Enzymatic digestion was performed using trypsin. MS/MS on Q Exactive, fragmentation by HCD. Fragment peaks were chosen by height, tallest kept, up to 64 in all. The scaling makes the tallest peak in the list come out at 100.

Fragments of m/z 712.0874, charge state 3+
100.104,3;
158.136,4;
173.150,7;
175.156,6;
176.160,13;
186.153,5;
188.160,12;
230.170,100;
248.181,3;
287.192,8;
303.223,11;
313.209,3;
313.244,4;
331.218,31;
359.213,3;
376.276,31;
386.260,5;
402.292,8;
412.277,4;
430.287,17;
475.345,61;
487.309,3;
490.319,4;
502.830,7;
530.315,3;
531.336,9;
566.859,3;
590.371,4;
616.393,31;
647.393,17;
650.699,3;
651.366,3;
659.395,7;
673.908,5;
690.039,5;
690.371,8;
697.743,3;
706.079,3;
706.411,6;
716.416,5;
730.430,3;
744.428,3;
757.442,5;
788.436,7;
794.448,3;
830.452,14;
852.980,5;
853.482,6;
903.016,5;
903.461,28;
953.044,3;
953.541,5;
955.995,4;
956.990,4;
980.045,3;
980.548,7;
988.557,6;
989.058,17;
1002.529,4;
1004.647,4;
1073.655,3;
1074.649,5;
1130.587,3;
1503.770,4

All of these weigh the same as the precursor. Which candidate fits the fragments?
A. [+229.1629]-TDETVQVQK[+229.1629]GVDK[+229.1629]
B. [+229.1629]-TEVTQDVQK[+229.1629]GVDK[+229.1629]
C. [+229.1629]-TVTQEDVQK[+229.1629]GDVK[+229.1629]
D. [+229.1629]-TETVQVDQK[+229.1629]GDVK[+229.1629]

Select C ([+229.1629]-TVTQEDVQK[+229.1629]GDVK[+229.1629]). Matched b and y fragment ions: 12 for A, 14 for B, 20 for C and 14 for D.

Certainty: secure, 99%
Peak annotations: 230.170 intact tag, 475.345 y2, 376.276 y1, 616.393 y7++, 331.218 b1, 903.461 b6, 430.287 b2, 647.393 y4, 830.452 b11++, 303.223 a1, 531.336 b3, 402.292 a2, 659.395 b4, 788.436 b5, 502.830 y5++, 853.482 y11++ iso1, 706.411 precursor-NH3+++, 852.980 y11++, 673.908 y8++, 1002.529 b7, 412.277 b2-H2O, 590.371 y3, 1004.647 y5, 706.079 precursor-H2O+++, 530.315 internal K[+229.1629]GD, 744.428 b9++, 566.859 y6++, 1130.587 b8